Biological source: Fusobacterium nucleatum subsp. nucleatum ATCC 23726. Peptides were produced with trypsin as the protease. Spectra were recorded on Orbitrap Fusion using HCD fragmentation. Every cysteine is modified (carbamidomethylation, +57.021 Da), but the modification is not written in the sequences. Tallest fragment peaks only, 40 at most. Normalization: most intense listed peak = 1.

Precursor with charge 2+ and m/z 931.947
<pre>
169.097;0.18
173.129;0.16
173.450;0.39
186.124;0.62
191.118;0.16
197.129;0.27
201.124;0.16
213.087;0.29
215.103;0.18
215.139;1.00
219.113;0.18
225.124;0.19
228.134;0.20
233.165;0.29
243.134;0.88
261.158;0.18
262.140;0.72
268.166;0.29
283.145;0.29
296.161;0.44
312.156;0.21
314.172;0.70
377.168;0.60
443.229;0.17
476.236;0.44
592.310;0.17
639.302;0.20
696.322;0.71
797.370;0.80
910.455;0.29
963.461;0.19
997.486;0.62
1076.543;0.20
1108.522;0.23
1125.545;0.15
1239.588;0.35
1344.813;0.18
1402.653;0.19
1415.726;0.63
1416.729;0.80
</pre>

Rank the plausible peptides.
1. ELAFYNQSLTGYVDDK: confident

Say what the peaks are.
262.140  y2
377.168  y3
476.236  y4
639.302  y5
696.322  y6
797.370  y7
910.455  y8
997.486  y9
1125.545  y10
1239.588  y11
1402.653  y12
243.134  b2
314.172  b3
1108.522  y10-NH3
225.124  b2-H2O
296.161  b3-H2O
443.229  b4-H2O
215.139  a2
173.129  int(SL-CO)
191.118  int(AF-CO)
201.124  int(SL)
215.103  int(VD)
219.113  int(AF)

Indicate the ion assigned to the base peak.
At m/z 215.139: a2, corresponding to the first 2 residues (EL), charge 1+, minus CO.